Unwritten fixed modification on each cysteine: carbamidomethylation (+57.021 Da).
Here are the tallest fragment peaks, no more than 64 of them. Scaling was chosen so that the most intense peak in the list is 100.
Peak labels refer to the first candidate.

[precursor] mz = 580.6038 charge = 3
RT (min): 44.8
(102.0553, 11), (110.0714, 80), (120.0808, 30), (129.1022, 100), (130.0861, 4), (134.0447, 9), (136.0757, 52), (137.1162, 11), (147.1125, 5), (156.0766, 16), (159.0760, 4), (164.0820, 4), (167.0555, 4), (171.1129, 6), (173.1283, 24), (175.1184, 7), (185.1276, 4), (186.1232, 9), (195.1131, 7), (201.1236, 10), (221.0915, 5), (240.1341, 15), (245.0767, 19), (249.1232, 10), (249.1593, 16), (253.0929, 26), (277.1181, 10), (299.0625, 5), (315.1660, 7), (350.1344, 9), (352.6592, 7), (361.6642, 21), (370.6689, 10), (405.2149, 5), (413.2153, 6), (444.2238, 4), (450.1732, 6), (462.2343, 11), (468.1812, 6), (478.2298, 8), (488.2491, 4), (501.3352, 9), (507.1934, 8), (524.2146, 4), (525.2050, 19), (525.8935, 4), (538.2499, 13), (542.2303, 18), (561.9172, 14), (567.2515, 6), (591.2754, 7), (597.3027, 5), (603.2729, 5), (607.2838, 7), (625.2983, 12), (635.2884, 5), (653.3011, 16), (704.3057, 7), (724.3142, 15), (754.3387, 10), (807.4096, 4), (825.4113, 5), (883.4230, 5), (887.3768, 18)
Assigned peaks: y1 +D = 134.0447, y4 +KFE = 538.2499, y6 +GE = 724.3142, y7 +Y = 887.3768, b2 +HN[Deamidated] = 253.0929, b5 +GTG = 468.1812, b6 +G = 525.2050, b7 +K = 653.3011, b8++ +S = 370.6689, y2-H2O = 245.0767, b5-H2O = 450.1732, b6-H2O = 507.1934, b7-H2O = 635.2884, b8-H2O++ = 361.6642, GT internal = 159.0760, SI-CO internal = 173.1283, GK internal = 186.1232, SI internal = 201.1236, YG internal = 221.0915, FE-CO internal = 249.1232, FE internal = 277.1181, GEK internal = 315.1660, YGE internal = 350.1344, EKF internal = 405.2149, GEKF internal = 462.2343, YGEK internal = 478.2298, imm. E = 102.0553, imm. H = 110.0714, imm. F = 120.0808, imm. Y = 136.0757
Candidates, best first:
1. HN[Deamidated]GTGGKSIYGEKFED - 99%
Precursor mass error: +5.6 ppm; Observed mass: 1738.790 Da

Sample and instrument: The sample was prepared from Homo sapiens. Sample conditions: material: breast tumour tissue (FFPE) spiked with super-SILAC mix. Fragmented using HCD.